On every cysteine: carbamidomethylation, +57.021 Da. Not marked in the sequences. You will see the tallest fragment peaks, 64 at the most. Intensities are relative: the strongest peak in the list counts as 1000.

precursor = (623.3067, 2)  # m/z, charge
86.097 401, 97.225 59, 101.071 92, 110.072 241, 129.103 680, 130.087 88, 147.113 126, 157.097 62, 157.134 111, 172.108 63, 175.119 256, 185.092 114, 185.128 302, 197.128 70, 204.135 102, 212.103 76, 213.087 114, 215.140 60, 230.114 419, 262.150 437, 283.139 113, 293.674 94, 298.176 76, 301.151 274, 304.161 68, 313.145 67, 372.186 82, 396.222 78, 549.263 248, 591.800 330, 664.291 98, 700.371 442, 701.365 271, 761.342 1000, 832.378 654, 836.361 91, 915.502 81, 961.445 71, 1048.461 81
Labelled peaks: y1 +R = 175.119, y2 +S = 262.150, y5 +ATD = 549.263, y6 +D = 664.291, y7 +P = 761.342, y8 +A = 832.378, b2 +LA = 185.128, b4-H2O = 396.222, a2 = 157.134, internal PD-CO = 185.092, internal TQ-H2O = 212.103, internal PD = 213.087, internal TQ = 230.114, internal ATQ-H2O = 283.139, internal ATQ = 301.151, internal ATQA = 372.186, immonium L/I = 86.097, immonium Q = 101.071
Call: LATQAPDATDSR (0.99)
Mods: none; Theoretical neutral mass: 1244.5997 Da; Cleavages seen: 7 of 11; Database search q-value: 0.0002; Order not shown by the fragments: L1-A2, T3-Q4, A8-D10

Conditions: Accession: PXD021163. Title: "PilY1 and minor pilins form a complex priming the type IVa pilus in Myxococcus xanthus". The biological material was derived from Myxococcus xanthus DK 1622. Peptides were produced with trypsin as the protease. Data were collected on Q Exactive.